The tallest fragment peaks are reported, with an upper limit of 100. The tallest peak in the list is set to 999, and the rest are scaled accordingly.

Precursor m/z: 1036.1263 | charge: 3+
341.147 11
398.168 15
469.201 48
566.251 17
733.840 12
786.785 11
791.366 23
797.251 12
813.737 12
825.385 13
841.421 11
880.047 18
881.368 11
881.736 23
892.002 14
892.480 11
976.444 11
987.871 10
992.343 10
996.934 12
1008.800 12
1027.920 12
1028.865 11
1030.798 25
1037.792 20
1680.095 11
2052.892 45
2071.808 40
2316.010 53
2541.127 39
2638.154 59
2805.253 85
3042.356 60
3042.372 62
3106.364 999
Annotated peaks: 398.168 b5, 469.201 b6, 566.251 b7, 791.366 b9, 841.421 y7, 2316.010 y21, 2541.127 y23, 2638.154 y24, 3106.364 prec
Leading candidate: GAGDPAPPQPETPEDM(+15.99)ASSGDLEPTHYPAR, about even, 60%
Measured neutral mass: 3105.357 Da

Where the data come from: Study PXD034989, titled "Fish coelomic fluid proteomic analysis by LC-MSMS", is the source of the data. Proteolytic enzyme: trypsin. These spectra were measured on timsTOF Pro.